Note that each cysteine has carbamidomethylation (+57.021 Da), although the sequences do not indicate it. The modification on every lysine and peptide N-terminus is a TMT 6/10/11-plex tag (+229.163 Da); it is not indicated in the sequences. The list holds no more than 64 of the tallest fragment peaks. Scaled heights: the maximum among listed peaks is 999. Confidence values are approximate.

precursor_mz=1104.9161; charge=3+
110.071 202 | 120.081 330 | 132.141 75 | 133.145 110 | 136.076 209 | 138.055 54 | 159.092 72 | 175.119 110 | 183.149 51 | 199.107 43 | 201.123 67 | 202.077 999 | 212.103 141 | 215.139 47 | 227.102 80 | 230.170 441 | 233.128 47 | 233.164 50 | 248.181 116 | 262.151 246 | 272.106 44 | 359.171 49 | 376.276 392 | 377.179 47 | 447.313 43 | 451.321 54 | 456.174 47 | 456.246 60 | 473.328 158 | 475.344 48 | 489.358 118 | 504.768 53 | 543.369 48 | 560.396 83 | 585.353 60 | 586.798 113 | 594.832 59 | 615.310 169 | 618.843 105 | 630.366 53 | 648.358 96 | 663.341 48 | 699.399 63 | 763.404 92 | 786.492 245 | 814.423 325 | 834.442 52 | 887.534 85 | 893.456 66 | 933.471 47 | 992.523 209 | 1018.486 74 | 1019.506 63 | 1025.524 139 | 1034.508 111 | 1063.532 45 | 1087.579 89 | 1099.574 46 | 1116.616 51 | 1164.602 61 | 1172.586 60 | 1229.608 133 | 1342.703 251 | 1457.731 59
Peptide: NQINDPNFGIISISIDPENDTPEALK - confident, 99%
Elemental formula: C140[13C]8H236N34[15N]2O49 | Calculated mass: 3311.7291 Da | Precursor error: -0.8 ppm | Bond coverage: 14 of 25 | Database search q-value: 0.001 | Termini: one end was not made by the enzyme | Order taken from the database: N1-I3, P6-N7, I11-I15, D16-E18, N19-D20, P22-E23
Fragment annotation: 376.276 y1 | 489.358 y2 | 560.396 y3 | 786.492 y5 | 887.534 y6 | 1116.616 y8 | 1457.731 y11 | 585.353 b3 | 699.399 b4 | 814.423 b5 | 1025.524 b7 | 1172.586 b8 | 1229.608 b9 | 1342.703 b10 | 543.369 y3-NH3 | 1099.574 y8-NH3 | 663.341 y10-NH3++ | 893.456 b6-H2O | 359.171 PNF internal | 456.174 DPEN internal | 120.081 imm. F | 230.170 intact tag

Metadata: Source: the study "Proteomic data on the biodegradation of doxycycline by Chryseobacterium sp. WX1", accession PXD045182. Derived from Chryseobacterium sp. P567. The sample: strain: WX1; material: cells; time: 24 h; medium: doxycycline degradation medium. Digestion of the proteins employed trypsin. Precursors were fragmented using HCD; instrument: Orbitrap Exploris 480.